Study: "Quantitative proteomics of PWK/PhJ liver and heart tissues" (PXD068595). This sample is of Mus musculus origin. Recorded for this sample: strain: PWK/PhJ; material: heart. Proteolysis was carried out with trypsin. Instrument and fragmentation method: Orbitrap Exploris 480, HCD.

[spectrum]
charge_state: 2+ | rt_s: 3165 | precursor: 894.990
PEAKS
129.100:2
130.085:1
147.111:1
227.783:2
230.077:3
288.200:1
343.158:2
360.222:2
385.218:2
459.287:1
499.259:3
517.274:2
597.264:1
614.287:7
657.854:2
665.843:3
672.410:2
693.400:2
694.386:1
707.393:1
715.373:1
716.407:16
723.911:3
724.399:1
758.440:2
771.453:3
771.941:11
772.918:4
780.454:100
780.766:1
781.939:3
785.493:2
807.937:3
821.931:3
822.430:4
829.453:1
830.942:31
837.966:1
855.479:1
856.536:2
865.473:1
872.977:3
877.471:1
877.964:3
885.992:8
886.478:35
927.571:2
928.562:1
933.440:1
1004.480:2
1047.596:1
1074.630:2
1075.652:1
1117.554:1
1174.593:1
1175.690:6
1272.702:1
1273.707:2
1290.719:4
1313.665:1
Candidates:
#1 NDLRDTFAALGRVNVK | 0.99
Mods: none | Molecular formula: C77H129N25O24 | Bonds covered: 14 of 15 | Order not shown by the fragments: N14-V15
Fragment matches: 129.100 is y1-H2O, 130.085 is y1-NH3, 147.111 is y1, 230.077 is b2, 343.158 is b3, 360.222 is y3, 385.218 is DLR internal, 459.287 is y4, 499.259 is b4, 597.264 is b5-NH3, 614.287 is b5, 665.843 is b12++, 672.410 is y6, 715.373 is b13++, 723.911 is y13++, 771.453 is y14-H2O++, 771.941 is y14-NH3++, 780.454 is y14++, 785.493 is y7, 821.931 is b15++, 822.430 is b15++ isotope, 829.453 is y15-NH3++, 837.966 is y15++, 856.536 is y8, 885.992 is parent-H2O++, 886.478 is parent-NH3++, 927.571 is y9, 933.440 is b8, 1004.480 is b9, 1074.630 is y10, 1117.554 is b10, 1174.593 is b11, 1175.690 is y11, 1272.702 is y12-H2O, 1273.707 is y12-NH3, 1290.719 is y12, 1313.665 is b12-NH3